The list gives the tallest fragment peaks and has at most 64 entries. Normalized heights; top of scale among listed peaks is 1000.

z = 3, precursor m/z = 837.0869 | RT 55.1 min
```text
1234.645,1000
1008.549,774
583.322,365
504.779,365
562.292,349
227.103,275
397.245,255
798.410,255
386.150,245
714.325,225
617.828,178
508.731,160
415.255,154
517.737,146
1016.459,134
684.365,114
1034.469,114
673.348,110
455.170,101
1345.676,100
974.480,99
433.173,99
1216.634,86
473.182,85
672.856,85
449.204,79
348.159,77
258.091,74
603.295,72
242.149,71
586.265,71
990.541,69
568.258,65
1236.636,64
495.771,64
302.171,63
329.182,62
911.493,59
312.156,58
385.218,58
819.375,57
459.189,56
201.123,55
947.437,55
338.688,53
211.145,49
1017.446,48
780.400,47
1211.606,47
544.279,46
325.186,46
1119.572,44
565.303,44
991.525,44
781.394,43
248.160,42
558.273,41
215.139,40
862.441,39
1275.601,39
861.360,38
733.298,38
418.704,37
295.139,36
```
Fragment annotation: 248.16 y2 +TK | 385.22 y3 +H | 583.32 y5 +PT | 684.37 y6 +T | 798.41 y7 +N | 911.49 y8 +I | 1008.55 y9 +P | 504.78 y9++ | 1234.65 y11 +PE | 617.83 y11++ | 974.48 y17++ | 215.14 b2 +IT | 415.26 b3 +K(lac) | 562.29 b4 +M(ox) | 819.38 b6 +PC(cam) | 947.44 b7 +Q | 1034.47 b8 +S | 517.74 b8++ | 1275.60 b10 +LQ | 565.30 y5-H2O | 780.40 y7-H2O | 781.39 y7-NH3 | 990.54 y9-H2O | 991.53 y9-NH3 | 495.77 y9-H2O++ | 1119.57 y10-H2O | 1216.63 y11-H2O | 1345.68 y12-NH3 | 672.86 y12-H2O++ | 673.35 y12-NH3++ | 397.25 b3-H2O | 544.28 b4-H2O | 1016.46 b8-H2O | 1017.45 b8-NH3 | 508.73 b8-H2O++ | 1211.61 b10-CH4SO | 201.12 internal SL | 211.15 internal PI | 227.10 internal PE | 242.15 internal LQ | 258.09 internal PC(cam) | 302.17 internal TK(lac) | 325.19 internal PIN | 329.18 internal QSL | 348.16 internal K(lac)M(ox) | 386.15 internal PC(cam)Q | 449.20 internal TK(lac)M(ox) | 473.18 internal PC(cam)QS | 586.27 internal PC(cam)QSL | 714.33 internal PC(cam)QSLQ
First choice: ITK(lac)M(ox)PC(cam)QSLQPEPINTPTHTK
Confidence: probable, 90%
Chemical formula: C107H177N29O36S2
Explained intensity: 90%
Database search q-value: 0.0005
Protein match: Proliferation marker protein Ki-67 (MKI67, P46013)
Protein positions: 1002-1022

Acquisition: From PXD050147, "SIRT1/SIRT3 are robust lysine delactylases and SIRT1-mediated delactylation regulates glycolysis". The origin of the sample is Homo sapiens. Experimental condition: strain: HepG2; material: cells; health: hepatoblastoma; genotype: wild type; extract: lysine lactylation peptide enrichment (pan anti-Kla). The digest was prepared with trypsin. Instrument = Q Exactive HF; fragmentation = HCD.